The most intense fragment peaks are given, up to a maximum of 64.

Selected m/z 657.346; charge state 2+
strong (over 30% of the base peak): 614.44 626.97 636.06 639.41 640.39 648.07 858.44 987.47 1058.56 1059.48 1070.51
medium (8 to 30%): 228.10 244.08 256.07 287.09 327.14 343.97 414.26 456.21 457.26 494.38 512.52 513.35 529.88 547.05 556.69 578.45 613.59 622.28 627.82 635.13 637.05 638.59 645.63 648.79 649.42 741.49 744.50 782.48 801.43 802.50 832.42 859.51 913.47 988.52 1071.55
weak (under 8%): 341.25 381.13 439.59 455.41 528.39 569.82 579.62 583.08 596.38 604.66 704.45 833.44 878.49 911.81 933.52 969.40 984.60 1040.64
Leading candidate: [Carbamidomethyl]-VVAEGGSYLHPK
Chance of being right: 80%
Also possible: n/a
Neutral mass: 1312.677 Da
Peaks accounted for: 244.08 is y_2; 381.13 is y_3; 744.50 is y_6; 801.43 is y_7; 858.44 is y_8; 987.47 is y_9; 1058.56 is y_10; 529.88 is y_10++; 256.07 is b_2; 327.14 is b_3; 456.21 is b_4; 933.52 is b_9; 1070.51 is b_10; 639.41 is y_5-H2O; 969.40 is y_9-H2O; 1040.64 is y_10-H2O; 228.10 is a_2; 494.38 is y_4 or y_9++; 648.07 is precursor-H2O++; 802.50 is y_7 M+1; 859.51 is y_8 M+1; 988.52 is y_9 M+1; 1059.48 is y_10 M+1; 1071.55 is b_10 M+1

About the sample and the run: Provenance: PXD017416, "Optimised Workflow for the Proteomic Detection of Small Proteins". The material is from Bacillus subtilis subsp. subtilis str. 168. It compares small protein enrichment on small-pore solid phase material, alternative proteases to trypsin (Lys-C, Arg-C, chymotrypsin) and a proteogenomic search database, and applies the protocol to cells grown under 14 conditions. Experimental condition: strain: 168 trp+; material: cells; extract: Lys-C digest; method: LTQ Orbitrap Elite, CID. The protease used was trypsin. Ions fragmented via CID. Expect fragment mass errors of up to 0.5 m/z.